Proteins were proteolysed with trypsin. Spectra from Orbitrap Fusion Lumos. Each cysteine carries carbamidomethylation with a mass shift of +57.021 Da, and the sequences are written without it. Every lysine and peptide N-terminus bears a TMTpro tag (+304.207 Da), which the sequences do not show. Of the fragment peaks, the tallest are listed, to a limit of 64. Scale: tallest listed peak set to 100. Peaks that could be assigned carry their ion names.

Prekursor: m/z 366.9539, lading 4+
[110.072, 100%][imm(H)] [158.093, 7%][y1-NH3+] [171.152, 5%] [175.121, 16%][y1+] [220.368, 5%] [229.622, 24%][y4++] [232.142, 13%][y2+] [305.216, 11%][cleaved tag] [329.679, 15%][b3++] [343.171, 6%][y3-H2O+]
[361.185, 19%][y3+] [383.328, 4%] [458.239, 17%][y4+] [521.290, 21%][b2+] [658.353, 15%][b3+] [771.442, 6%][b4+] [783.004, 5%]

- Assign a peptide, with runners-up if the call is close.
  #1 TDHLVHPEGR (99%)